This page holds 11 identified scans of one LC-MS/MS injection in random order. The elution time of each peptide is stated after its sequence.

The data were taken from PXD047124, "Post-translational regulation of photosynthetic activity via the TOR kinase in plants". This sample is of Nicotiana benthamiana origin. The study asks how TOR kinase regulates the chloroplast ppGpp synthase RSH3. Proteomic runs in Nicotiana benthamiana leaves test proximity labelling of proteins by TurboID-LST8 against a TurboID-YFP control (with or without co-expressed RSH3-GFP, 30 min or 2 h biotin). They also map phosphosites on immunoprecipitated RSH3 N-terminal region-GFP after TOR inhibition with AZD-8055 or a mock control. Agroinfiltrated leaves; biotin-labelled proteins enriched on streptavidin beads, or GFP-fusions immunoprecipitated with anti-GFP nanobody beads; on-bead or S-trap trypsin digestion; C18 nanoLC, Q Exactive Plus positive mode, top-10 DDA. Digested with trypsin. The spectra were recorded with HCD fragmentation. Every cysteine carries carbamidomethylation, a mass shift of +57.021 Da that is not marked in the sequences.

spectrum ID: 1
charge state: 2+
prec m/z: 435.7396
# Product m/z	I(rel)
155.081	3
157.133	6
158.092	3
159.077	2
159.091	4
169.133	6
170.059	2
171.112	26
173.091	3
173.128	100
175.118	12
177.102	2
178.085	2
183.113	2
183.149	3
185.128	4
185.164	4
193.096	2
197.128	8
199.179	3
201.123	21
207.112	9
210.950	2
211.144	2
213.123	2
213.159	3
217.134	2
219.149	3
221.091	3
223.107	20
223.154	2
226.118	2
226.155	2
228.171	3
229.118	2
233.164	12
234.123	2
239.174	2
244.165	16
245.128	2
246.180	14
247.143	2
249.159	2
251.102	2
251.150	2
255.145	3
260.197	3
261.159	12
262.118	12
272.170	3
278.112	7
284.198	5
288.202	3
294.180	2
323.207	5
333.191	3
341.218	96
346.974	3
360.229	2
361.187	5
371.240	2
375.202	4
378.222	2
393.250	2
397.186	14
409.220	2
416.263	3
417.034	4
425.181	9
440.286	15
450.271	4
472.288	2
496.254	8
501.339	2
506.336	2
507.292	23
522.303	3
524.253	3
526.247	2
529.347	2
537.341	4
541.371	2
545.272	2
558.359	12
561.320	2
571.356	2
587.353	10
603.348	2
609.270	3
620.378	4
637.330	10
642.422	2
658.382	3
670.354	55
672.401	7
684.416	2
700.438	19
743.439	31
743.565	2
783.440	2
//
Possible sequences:
1) SLYGGFVK (confidence 99%)
Peaks accounted for: 246.18 (y2), 393.25 (y3), 450.27 (y4), 507.29 (y5), 670.35 (y6), 783.44 (y7), 201.12 (b2), 228.17 (y2-18), 183.11 (b2-18), 173.13 (a2), 262.12 (internal-GGF), 278.11 (internal-YGG), 361.19 (internal-GGFV), 425.18 (internal-YGGF)
Retention time: 28.0 min

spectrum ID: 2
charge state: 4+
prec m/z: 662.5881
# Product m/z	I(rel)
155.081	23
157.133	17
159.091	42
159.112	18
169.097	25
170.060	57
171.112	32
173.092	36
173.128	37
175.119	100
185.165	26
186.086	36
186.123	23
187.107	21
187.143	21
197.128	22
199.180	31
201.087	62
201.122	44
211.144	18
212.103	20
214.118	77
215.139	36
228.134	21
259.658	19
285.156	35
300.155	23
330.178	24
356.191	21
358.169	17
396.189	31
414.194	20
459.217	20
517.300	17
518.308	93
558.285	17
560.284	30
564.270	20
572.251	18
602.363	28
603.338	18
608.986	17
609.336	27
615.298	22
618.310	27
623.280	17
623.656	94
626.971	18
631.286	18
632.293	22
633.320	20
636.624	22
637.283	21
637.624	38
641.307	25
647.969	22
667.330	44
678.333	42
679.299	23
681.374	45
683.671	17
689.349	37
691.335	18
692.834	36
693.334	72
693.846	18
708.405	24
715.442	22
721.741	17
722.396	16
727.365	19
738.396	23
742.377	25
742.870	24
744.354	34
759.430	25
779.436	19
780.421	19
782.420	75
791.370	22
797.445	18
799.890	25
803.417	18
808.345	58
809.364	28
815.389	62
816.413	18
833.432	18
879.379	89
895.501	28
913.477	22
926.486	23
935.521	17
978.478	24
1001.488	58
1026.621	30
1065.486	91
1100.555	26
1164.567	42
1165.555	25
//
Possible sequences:
1) AAAAAGLTVAEVTGSNVVSVAEDELM(+15.99)R (confidence 99%)
Peaks accounted for: 175.12 (y1), 564.27 (y4), 679.30 (y5), 808.35 (y6), 879.38 (y7), 1065.49 (y9), 1164.57 (y10), 689.35 (y12^2), 214.12 (b3), 285.16 (b4), 356.19 (b5), 797.45 (b10), 926.49 (b11), 744.35 (y6-64), 815.39 (y7-64), 1001.49 (y9-64), 1100.56 (y10-64), 609.34 (b8-18), 708.41 (b9-18), 779.44 (b10-18), 186.12 (a3), 300.16 (internal-VAE), 358.17 (internal-GSNV)
Retention time: 52.4 min

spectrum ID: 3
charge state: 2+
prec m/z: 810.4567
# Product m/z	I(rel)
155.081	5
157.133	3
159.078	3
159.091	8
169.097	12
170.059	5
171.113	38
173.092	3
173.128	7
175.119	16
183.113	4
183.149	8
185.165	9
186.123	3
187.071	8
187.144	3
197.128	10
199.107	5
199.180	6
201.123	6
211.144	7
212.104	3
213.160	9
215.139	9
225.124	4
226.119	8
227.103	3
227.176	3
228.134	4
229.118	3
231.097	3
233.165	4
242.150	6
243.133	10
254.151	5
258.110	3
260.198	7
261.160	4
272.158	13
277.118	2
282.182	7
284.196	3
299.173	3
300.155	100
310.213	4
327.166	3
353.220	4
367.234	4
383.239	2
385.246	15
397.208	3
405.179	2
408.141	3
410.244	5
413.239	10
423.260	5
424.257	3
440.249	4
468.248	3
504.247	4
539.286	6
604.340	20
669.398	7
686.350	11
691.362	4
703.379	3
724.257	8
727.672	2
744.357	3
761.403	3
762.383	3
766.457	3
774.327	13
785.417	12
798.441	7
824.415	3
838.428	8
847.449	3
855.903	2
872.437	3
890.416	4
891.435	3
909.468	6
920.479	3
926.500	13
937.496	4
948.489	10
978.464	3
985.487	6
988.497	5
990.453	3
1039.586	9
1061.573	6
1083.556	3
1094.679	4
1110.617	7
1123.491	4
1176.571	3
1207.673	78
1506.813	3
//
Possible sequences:
1) IGEIPAIQEFVYLK (confidence 99%)
Peaks accounted for: 260.20 (y2), 423.26 (y3), 669.40 (y5), 798.44 (y6), 926.50 (y7), 1039.59 (y8), 1110.62 (y9), 1207.67 (y10), 604.34 (y10^2), 1506.81 (y13), 171.11 (b2), 300.16 (b3), 413.24 (b4), 909.47 (y7-17), 272.16 (a3), 385.25 (a4), 159.08 (internal-GE-28), 169.10 (internal-PA), 183.15 (internal-IP-28), 187.07 (internal-GE), 211.14 (internal-IP), 215.14 (internal-EI-28), 225.12 (internal-EI-18), 242.15 (internal-IQ), 243.13 (internal-EI), 258.11 (internal-QE), 277.12 (internal-EF), 282.18 (internal-IPA), 397.21 (internal-GEIP), 405.18 (internal-QEF), 504.25 (internal-QEFV), 539.29 (internal-PAIQE), 686.35 (internal-PAIQEF)
Retention time: 49.4 min

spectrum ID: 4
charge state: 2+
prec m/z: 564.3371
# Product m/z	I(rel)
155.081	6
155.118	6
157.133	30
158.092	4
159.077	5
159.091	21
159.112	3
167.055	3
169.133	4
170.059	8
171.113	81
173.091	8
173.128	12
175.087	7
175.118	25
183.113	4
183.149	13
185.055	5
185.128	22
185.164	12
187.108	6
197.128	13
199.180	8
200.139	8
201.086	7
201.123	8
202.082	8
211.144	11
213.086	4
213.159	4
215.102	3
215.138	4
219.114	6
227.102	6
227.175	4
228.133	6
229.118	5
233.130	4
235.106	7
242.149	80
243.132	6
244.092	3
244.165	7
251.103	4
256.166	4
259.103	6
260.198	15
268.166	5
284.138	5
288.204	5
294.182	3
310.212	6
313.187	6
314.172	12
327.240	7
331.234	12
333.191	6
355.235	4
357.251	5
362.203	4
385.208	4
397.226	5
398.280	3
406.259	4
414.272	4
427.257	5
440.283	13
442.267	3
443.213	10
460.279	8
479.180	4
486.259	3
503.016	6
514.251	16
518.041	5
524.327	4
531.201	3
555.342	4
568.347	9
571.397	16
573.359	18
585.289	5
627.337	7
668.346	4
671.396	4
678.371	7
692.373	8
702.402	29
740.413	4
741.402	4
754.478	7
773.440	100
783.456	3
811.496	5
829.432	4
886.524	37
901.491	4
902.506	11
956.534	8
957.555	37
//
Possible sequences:
1) GLALAEIEALK (confidence 99%)
Peaks accounted for: 260.20 (y2), 331.23 (y3), 460.28 (y4), 573.36 (y5), 702.40 (y6), 773.44 (y7), 886.52 (y8), 957.56 (y9), 171.11 (b2), 242.15 (b3), 355.24 (b4), 442.27 (y4-18), 327.24 (a4), 157.13 (internal-LA-28), 173.09 (internal-AE-28), 185.13 (internal-LA), 201.09 (internal-AE), 215.14 (internal-EI-28), 243.13 (internal-EI), 256.17 (internal-ALA), 314.17 (internal-LAE), 385.21 (internal-ALAE), 427.26 (internal-LAEI), 443.21 (internal-AEIE)
Retention time: 40.2 min

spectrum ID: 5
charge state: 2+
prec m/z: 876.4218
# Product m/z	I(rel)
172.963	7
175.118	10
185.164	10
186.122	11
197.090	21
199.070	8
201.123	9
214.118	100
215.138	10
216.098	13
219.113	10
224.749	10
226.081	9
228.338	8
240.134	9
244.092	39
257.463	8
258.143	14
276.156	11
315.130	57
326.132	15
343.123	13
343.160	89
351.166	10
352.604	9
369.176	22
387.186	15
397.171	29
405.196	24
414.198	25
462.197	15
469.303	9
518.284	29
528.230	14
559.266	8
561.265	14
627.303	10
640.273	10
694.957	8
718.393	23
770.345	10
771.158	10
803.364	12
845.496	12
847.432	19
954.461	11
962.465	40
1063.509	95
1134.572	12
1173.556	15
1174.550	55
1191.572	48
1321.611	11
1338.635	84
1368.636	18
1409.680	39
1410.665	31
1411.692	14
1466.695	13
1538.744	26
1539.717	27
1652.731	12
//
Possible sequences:
1) VNEAFQTDESLLEEK (confidence 99%)
Peaks accounted for: 276.16 (y2), 405.20 (y3), 518.28 (y4), 718.39 (y6), 847.43 (y7), 962.47 (y8), 1063.51 (y9), 1191.57 (y10), 1338.64 (y11), 1409.68 (y12), 214.12 (b2), 343.16 (b3), 414.20 (b4), 561.27 (b5), 258.14 (y2-18), 387.19 (y3-18), 1173.56 (y10-18), 1174.55 (y10-17), 1321.61 (y11-17), 197.09 (b2-17), 326.13 (b3-17), 397.17 (b4-17), 186.12 (a2), 201.12 (internal-SL), 216.10 (internal-NE-28), 219.11 (internal-AF), 226.08 (internal-NE-18), 244.09 (internal-NE), 315.13 (internal-NEA), 462.20 (internal-NEAF)
Retention time: 33.0 min

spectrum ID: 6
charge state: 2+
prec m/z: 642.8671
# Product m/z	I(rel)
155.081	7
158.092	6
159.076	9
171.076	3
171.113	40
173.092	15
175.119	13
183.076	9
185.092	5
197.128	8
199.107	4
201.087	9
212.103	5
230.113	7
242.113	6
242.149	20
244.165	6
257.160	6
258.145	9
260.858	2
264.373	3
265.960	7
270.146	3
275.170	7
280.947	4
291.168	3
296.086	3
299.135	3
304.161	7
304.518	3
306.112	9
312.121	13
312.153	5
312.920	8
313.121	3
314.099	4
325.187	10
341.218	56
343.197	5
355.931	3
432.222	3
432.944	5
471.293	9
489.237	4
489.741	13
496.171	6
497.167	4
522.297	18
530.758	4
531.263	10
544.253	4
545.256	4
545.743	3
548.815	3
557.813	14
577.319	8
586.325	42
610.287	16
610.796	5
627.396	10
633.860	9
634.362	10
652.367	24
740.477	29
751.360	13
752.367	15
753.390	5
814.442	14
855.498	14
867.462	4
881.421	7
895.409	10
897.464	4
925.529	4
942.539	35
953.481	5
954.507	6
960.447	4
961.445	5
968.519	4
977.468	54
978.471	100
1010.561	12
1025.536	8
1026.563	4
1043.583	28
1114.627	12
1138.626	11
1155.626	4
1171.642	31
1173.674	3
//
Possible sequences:
1) IGATSDLRPVQK (confidence 99%)
Peaks accounted for: 275.17 (y2), 471.29 (y4), 627.40 (y5), 740.48 (y6), 855.50 (y7), 942.54 (y8), 1043.58 (y9), 522.30 (y9^2), 1114.63 (y10), 557.81 (y10^2), 1171.64 (y11), 586.33 (y11^2), 171.11 (b2), 242.15 (b3), 343.20 (b4), 545.26 (b6), 814.44 (b8), 1010.56 (b10), 1138.63 (b11), 257.16 (y2-18), 258.15 (y2-17), 1026.56 (y9-17), 548.82 (y10-18^2), 577.32 (y11-18^2), 325.19 (b4-18), 633.86 (parent-18^2), 212.10 (internal-GAT-18), 230.11 (internal-GAT), 634.36 (parent-18^2 13C)
Retention time: 19.1 min

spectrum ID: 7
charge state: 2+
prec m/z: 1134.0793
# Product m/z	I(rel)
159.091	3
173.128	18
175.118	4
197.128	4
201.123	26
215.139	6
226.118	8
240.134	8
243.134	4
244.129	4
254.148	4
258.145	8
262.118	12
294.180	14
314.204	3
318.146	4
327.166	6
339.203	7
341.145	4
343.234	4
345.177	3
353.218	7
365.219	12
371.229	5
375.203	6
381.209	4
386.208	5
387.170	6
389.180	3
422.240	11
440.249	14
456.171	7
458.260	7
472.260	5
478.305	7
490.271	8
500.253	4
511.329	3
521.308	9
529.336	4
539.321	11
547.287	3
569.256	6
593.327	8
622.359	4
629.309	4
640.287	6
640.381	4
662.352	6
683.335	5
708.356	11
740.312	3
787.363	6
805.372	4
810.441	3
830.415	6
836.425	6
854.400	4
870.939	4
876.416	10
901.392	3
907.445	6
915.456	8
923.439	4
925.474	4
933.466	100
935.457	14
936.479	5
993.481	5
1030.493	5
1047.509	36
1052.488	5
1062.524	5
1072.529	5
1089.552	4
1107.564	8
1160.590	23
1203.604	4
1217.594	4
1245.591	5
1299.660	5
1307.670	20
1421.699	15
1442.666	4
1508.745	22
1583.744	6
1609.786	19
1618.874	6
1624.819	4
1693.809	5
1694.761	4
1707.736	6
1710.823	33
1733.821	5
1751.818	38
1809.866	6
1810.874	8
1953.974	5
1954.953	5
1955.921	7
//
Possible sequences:
1) SILGSVTTSNFLNPQDDLAFK (confidence 99%)
Peaks accounted for: 294.18 (y2), 365.22 (y3), 478.31 (y4), 593.33 (y5), 708.36 (y6), 836.43 (y7), 933.47 (y8), 1047.51 (y9), 1160.59 (y10), 1307.67 (y11), 1421.70 (y12), 1508.75 (y13), 1609.79 (y14), 1710.82 (y15), 1809.87 (y16), 1953.97 (y18), 201.12 (b2), 314.20 (b3), 371.23 (b4), 458.26 (b5), 1107.56 (b11), 915.46 (y8-18), 1030.49 (y9-17), 1693.81 (y15-17), 353.22 (b4-18), 440.25 (b5-18), 539.32 (b6-18), 1089.55 (b11-18), 1203.60 (b12-17), 173.13 (a2), 343.23 (a4), 226.12 (internal-PQ), 240.13 (internal-LGS-18), 244.13 (internal-GSV), 258.15 (internal-LGS), 262.12 (internal-NF), 341.15 (internal-PQD), 345.18 (internal-GSVT), 375.20 (internal-NFL), 456.17 (internal-PQDD), 569.26 (internal-PQDDL), 1810.87 (y16 13C)
Retention time: 49.8 min

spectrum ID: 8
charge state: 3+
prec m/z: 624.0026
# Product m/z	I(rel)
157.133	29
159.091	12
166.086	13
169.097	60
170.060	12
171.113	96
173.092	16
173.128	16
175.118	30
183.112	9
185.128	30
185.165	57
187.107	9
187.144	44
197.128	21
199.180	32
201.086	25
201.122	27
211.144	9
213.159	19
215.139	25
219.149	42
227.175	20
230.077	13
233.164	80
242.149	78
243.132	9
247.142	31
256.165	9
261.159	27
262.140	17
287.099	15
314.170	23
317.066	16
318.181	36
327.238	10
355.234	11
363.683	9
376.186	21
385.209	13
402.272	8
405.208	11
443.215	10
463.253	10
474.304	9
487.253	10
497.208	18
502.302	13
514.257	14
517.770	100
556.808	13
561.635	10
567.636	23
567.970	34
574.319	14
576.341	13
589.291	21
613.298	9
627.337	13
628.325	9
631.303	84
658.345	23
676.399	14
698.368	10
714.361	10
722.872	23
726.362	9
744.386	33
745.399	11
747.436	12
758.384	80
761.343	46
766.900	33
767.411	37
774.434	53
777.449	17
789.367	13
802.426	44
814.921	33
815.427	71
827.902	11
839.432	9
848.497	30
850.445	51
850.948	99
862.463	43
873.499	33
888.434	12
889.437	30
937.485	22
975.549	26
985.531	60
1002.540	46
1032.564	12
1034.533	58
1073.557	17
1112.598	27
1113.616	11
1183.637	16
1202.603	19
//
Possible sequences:
1) GLALAEIEALKGDNNVDK (confidence 99%)
Peaks accounted for: 262.14 (y2), 589.29 (y5), 761.34 (y7), 889.44 (y8), 1073.56 (y10), 1202.60 (y11), 658.35 (y12^2), 722.87 (y13^2), 758.38 (y14^2), 814.92 (y15^2), 850.45 (y16^2), 171.11 (b2), 242.15 (b3), 355.23 (b4), 714.36 (y13-17^2), 327.24 (a4), 256.17 (internal-ALA), 287.10 (internal-GDN), 314.17 (internal-LAE), 385.21 (internal-ALAE), 443.22 (internal-AEIE), 850.95 (y16^2 13C)
Apparently also in the isolation window: VFEVSLADLQK/2 at m/z 624.84, with 247.14 (b2), 376.19 (b3), 574.32 (y5), 774.43 (y7), 873.50 (y8), 1002.54 (y9)
Retention time: 38.0 min

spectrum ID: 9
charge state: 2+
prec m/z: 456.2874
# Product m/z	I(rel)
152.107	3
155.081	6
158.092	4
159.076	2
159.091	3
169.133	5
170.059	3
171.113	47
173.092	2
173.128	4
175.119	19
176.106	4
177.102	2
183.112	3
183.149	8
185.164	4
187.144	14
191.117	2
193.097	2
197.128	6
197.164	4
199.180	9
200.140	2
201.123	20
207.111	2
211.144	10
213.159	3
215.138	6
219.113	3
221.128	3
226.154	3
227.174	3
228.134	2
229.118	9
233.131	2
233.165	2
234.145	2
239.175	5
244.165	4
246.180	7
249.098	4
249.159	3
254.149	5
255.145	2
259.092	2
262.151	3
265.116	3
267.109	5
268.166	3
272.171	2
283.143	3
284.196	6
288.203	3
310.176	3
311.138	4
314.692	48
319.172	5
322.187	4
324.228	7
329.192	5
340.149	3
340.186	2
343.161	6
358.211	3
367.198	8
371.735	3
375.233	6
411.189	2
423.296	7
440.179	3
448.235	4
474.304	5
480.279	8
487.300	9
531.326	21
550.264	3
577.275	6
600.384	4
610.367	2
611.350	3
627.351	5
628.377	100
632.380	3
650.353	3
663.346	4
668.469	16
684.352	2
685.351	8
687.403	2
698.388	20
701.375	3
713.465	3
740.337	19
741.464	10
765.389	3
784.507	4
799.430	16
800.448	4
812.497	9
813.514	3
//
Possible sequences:
1) VALPGVLSR (confidence 99%)
Peaks accounted for: 175.12 (y1), 262.15 (y2), 375.23 (y3), 474.30 (y4), 531.33 (y5), 628.38 (y6), 314.69 (y6^2), 741.46 (y7), 812.50 (y8), 171.11 (b2), 284.20 (b3), 158.09 (y1-17), 358.21 (y3-17), 610.37 (y6-18), 611.35 (y6-17), 155.08 (internal-PG), 173.13 (internal-LS-28), 183.11 (internal-LS-18), 183.15 (internal-LP-28), 185.16 (internal-VL-28), 201.12 (internal-LS), 211.14 (internal-LP), 213.16 (internal-VL), 254.15 (internal-PGV), 268.17 (internal-LPG)
Retention time: 29.7 min

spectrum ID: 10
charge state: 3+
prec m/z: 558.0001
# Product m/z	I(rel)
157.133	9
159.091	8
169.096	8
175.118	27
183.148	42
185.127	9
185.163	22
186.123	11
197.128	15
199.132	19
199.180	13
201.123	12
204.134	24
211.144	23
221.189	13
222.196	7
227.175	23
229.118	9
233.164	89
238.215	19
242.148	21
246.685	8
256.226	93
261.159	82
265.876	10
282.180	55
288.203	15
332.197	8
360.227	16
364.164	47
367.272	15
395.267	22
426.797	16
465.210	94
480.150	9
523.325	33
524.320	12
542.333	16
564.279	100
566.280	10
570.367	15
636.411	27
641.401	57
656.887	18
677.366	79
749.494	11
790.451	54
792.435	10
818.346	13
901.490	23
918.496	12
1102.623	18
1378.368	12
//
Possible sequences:
1) IFVPLALQLLVTCGK (confidence 99%)
Peaks accounted for: 204.13 (y2), 364.16 (y3), 465.21 (y4), 564.28 (y5), 677.37 (y6), 790.45 (y7), 918.50 (y8), 1102.62 (y10), 656.89 (y12^2), 261.16 (b2), 360.23 (b3), 570.37 (b5), 641.40 (b6), 186.12 (y2-18), 901.49 (y8-17), 233.16 (a2), 157.13 (internal-LA-28), 183.15 (internal-PL-28), 185.13 (internal-LA), 197.13 (internal-VP), 199.18 (internal-LL-28), 201.12 (internal-VT), 211.14 (internal-PL), 227.18 (internal-LL), 242.15 (internal-LQ), 282.18 (internal-PLA), 395.27 (internal-PLAL), 523.33 (internal-PLALQ), 636.41 (internal-PLALQL)
Retention time: 59.8 min

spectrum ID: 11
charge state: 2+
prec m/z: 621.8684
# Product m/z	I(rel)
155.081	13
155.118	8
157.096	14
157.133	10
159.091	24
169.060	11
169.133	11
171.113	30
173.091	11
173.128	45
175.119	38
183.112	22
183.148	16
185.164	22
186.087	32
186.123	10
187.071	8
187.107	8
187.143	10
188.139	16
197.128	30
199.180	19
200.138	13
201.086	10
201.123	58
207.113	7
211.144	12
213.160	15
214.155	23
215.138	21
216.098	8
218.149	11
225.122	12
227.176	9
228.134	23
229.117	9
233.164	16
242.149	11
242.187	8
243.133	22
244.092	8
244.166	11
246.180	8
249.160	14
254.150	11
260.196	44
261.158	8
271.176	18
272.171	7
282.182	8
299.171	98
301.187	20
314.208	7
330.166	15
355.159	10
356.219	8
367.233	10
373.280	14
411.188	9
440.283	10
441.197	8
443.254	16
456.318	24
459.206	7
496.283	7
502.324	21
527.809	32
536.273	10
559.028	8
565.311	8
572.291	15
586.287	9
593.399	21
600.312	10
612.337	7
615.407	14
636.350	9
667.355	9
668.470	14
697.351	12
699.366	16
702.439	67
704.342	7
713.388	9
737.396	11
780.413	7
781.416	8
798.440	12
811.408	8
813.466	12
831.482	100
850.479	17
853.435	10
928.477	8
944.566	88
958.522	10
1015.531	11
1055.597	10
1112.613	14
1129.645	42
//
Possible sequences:
1) LGQLESLEILK (confidence 99%)
Peaks accounted for: 260.20 (y2), 373.28 (y3), 502.32 (y4), 615.41 (y5), 702.44 (y6), 831.48 (y7), 944.57 (y8), 1129.65 (y10), 171.11 (b2), 299.17 (b3), 242.19 (y2-18), 813.47 (y7-18), 1055.60 (y9-17), 527.81 (y9-18^2), 1112.61 (y10-17), 853.44 (b8-17), 271.18 (a3), 330.17 (internal-LES), 356.22 (internal-LEI), 459.21 (internal-ESLE)
Retention time: 39.3 min